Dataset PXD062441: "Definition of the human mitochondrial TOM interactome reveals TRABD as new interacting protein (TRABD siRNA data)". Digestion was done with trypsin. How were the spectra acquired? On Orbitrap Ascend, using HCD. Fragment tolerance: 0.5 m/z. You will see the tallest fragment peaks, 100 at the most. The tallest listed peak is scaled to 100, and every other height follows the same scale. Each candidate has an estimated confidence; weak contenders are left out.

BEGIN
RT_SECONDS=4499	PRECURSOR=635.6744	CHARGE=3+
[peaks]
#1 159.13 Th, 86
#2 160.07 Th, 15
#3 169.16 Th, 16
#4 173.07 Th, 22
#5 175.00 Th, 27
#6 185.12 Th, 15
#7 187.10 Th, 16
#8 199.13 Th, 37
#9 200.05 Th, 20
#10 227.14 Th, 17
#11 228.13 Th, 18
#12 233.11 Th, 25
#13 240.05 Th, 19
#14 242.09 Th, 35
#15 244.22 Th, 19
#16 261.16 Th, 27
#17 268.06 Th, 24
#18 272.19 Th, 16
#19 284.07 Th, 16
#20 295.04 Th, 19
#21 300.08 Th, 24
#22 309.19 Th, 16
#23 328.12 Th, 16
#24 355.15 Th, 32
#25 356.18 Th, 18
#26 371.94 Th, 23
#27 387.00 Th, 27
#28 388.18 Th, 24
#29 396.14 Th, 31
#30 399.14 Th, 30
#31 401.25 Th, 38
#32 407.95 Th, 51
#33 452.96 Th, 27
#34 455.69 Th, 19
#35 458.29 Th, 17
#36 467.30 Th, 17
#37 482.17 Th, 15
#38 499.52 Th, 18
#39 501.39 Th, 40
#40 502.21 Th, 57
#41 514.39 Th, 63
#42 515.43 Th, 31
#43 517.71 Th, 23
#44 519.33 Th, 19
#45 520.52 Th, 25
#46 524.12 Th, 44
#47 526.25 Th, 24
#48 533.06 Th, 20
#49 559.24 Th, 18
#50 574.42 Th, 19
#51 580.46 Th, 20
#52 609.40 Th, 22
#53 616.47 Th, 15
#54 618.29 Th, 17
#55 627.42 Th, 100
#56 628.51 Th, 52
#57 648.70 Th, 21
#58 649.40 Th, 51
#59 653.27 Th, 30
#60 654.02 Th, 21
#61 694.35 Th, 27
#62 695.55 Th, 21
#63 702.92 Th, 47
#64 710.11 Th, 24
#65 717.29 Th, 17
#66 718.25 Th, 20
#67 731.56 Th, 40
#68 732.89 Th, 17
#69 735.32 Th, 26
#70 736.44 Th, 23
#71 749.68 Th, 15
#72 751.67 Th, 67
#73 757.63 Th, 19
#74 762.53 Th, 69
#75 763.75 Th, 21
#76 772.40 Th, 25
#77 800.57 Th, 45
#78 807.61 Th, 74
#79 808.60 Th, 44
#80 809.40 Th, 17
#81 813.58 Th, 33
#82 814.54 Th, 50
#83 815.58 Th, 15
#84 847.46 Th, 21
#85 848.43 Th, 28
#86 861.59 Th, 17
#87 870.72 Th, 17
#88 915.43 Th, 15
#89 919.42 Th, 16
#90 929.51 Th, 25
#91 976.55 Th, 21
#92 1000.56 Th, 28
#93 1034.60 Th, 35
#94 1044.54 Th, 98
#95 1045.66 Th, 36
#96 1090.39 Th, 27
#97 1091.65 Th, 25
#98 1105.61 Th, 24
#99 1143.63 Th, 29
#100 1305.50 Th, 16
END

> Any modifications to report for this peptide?
Yes, this peptide has a heavy SILAC label on R2 and a heavy SILAC label on K15.

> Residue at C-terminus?
That is lysine (K).

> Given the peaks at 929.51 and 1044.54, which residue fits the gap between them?
Subtraction gives 115.03, which matches the residue mass of aspartate (D) (115.03).

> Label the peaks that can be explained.
242.09 [y2]; 355.15 [y3]; 502.21 [y4]; 649.40 [y5]; 762.53 [y6]; 861.59 [y7]; 976.55 [y8]; 1105.61 [y9]; 524.12 [b4]; 800.57 [b6]; 929.51 [b7]; 1044.54 [b8]; 1143.63 [b9]; 1045.66 [b8 isotope]

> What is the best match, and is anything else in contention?
DR[+10.0083]LEIYEDVLFFLSK[+8.0142], 0.99

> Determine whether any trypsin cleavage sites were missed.
None present.

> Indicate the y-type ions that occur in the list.
y2, y3, y4, y5, y6, y7, y8 and y9.